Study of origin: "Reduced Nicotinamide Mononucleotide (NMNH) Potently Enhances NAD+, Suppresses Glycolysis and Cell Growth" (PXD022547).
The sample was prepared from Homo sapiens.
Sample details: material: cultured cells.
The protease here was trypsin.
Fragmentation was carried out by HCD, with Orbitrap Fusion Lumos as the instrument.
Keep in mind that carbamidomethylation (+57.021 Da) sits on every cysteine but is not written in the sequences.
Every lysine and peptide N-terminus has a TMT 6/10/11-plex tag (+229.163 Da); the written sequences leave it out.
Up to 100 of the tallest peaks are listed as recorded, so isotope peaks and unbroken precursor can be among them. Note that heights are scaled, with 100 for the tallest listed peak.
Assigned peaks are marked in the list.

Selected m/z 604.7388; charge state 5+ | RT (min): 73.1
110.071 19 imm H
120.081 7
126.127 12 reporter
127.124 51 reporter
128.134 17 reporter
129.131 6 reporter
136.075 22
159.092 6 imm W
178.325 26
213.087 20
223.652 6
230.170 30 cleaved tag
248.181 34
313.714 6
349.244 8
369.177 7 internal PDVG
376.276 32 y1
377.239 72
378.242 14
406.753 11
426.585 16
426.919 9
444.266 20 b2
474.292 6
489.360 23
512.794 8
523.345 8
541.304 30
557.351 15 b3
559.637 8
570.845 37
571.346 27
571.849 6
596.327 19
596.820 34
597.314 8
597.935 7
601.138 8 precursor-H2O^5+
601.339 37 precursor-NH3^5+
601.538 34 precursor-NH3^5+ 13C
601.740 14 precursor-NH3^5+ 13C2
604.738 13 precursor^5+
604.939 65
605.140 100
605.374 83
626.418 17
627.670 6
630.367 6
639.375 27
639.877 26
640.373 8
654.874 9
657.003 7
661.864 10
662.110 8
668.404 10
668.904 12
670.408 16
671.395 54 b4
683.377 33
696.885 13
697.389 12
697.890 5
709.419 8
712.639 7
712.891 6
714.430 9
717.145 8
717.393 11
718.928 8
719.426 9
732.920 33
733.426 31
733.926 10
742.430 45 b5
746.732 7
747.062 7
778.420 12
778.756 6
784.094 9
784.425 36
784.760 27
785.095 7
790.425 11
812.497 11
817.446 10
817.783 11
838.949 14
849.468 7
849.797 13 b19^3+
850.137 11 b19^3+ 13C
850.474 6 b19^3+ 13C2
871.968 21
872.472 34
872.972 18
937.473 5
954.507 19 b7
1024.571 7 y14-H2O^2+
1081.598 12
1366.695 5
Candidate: VDINAPDVGVQGPDWHLKM(+15.99)PK (highly likely, 90%)
Modifications: oxidation on M19
Elemental formula: C128[13C]12H222N31[15N]3O37S
Precursor error: +0.2 ppm
Protein match: Neuroblast differentiation-associated protein AHNAK (AHNAK, Q09666)
Taxon: Homo sapiens
Precursor neutral mass: 3018.658 Da
Order taken from the database: V1-D2, P6-D7, V8-M19